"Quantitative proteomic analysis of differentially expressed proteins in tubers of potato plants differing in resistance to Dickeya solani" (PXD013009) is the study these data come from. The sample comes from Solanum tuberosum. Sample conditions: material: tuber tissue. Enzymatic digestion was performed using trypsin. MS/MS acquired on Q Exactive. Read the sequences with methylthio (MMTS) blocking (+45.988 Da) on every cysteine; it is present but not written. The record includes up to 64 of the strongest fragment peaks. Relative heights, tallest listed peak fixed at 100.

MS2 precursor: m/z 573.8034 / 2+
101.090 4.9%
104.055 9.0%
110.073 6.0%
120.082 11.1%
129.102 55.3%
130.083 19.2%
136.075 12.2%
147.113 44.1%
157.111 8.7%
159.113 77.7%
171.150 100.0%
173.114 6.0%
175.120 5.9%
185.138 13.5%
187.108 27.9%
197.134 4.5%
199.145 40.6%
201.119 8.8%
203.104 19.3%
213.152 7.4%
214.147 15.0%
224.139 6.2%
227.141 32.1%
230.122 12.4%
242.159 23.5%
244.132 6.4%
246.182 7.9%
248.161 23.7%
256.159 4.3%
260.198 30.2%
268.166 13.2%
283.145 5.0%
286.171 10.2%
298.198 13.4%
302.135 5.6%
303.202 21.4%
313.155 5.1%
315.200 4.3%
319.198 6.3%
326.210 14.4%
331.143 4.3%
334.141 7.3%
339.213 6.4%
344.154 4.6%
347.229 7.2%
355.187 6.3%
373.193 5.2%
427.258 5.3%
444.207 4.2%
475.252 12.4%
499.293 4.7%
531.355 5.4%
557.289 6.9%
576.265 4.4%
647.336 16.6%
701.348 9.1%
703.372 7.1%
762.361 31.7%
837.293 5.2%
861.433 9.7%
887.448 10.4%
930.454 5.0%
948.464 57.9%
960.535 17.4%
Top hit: VVSVDATGDGVK, secure, 99%
Calculated mass: 1145.5928 Da; Error: -0.5 ppm; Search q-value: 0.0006; Neutral mass: 1145.592 Da; Residues whose order the peaks leave open: A6-T7, G8-D9
Explained peaks:
ion	m/z
y1	147.113
y2	246.182
y3	303.202
y5	475.252
y7	647.336
y8	762.361
y9	861.433
y10	948.464
b2	199.145
y1-H2O	129.102
y10-H2O	930.454
b3-H2O	268.166
a2	171.150
internal SVD	302.135